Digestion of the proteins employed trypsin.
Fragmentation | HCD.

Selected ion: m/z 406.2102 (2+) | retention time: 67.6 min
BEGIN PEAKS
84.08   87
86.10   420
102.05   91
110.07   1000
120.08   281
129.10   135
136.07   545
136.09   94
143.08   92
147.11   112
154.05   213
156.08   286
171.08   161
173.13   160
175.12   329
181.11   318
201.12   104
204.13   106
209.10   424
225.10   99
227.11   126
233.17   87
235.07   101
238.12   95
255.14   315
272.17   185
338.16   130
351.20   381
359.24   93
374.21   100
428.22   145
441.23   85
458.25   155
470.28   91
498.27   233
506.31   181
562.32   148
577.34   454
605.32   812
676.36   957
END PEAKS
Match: SM[Oxidation]AFALR - high, 95%
Modified residues: oxidation on M2
Elemental formula: C35H58N10O10S
Calculated monoisotopic mass: 810.4058 Da
Explained intensity: 21%
Bonds covered: 4 of 6
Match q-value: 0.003
Precursor neutral mass: 810.406 Da
Labelled peaks:
BEGIN PEAKS
84.08   87 = unassigned
86.10   420 = imm(L/I)
102.05   91 = unassigned
110.07   1000 = unassigned
120.08   281 = imm(F)
129.10   135 = unassigned
136.07   545 = unassigned
136.09   94 = unassigned
143.08   92 = unassigned
147.11   112 = unassigned
154.05   213 = unassigned
156.08   286 = unassigned
171.08   161 = b2-CH4SO
173.13   160 = unassigned
175.12   329 = y1
181.11   318 = unassigned
201.12   104 = unassigned
204.13   106 = unassigned
209.10   424 = unassigned
225.10   99 = unassigned
227.11   126 = unassigned
233.17   87 = unassigned
235.07   101 = b2
238.12   95 = unassigned
255.14   315 = unassigned
272.17   185 = unassigned
338.16   130 = unassigned
351.20   381 = unassigned
359.24   93 = y3
374.21   100 = precursor-CH4SO²⁺
428.22   145 = unassigned
441.23   85 = unassigned
458.25   155 = unassigned
470.28   91 = unassigned
498.27   233 = unassigned
506.31   181 = y4
562.32   148 = unassigned
577.34   454 = y5
605.32   812 = unassigned
676.36   957 = unassigned
END PEAKS